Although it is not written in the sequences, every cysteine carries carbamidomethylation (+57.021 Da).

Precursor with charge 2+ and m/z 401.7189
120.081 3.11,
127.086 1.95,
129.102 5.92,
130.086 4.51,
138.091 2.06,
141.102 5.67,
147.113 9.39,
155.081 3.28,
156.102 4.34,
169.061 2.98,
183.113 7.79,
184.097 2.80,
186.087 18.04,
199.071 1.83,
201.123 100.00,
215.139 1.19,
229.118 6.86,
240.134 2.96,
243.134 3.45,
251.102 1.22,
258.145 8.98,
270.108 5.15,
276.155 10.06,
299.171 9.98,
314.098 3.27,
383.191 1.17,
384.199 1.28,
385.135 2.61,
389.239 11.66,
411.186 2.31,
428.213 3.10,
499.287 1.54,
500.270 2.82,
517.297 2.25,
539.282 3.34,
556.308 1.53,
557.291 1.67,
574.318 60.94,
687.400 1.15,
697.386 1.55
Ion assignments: 129.102 y1-H2O | 130.086 y1-NH3 | 147.113 y1 | 186.087 int. GQ | 201.123 a2 | 215.139 int. LE-CO | 229.118 b2 | 243.134 int. LE | 258.145 a3 | 276.155 y2 | 299.171 int. LGQ | 389.239 y3 | 428.213 int. GQLE | 499.287 y4-H2O | 500.270 y4-NH3 | 517.297 y4 | 556.308 y5-H2O | 557.291 y5-NH3 | 574.318 y5 | 687.400 y6
Candidate sequences:
1. DLGQLEK [0.99]
PTMs: none
Elemental formula: C34H59N9O13
Theoretical neutral mass: 801.4232 Da
Precursor error: +0.0 ppm
Matched intensity: 81%
Bonds covered: 6 of 6
Observed mass: 801.423 Da

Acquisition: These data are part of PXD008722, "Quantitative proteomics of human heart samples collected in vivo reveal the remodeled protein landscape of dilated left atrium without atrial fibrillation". The sample was obtained from Homo sapiens. Recorded for this sample: material: right atrium biopsy; clinical group: mitral valve regurgitation; fraction: 9. The digestion used trypsin. Note that the data were acquired on Q Exactive with HCD fragmentation.